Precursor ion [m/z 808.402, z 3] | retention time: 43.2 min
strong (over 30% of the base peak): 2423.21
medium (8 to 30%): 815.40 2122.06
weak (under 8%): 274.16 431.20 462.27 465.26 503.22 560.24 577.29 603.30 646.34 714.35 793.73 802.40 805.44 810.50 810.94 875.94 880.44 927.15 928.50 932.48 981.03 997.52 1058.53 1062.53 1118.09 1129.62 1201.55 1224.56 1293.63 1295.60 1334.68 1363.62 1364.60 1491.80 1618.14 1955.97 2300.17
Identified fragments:
precursor	2423.21
y18	2122.06
y7	815.40
b4	560.24
y6	714.35
b11-H2O	1364.60
y8	928.50
y5	577.29
y19^2+	1118.09
y16^2+	932.48
precursor-H2O^3+	802.40
y15^2+	875.94
y4	462.27
a2	274.16
b10	1295.60
EEIM internal	503.22
b3	431.20
b9	1224.56
Best hit: [+57.0215]-MLEEIMKYEASILTHDSSIR
Conf.: 70%
Other candidates: M[+57.0215]LEEIMKYEASILTHDSSIR - 10%
Protein match: Fibrinogen gamma chain (FGG, P02679) | Protein's organism: Homo sapiens | Measured neutral mass: 2422.184 Da

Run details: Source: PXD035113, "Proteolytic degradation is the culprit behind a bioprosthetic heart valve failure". Sample source (organism): Homo sapiens. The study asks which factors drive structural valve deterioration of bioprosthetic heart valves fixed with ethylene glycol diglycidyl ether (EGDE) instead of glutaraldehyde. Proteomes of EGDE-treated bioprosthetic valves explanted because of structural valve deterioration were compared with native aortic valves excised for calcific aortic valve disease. The protease here was trypsin. Instrument | maXis.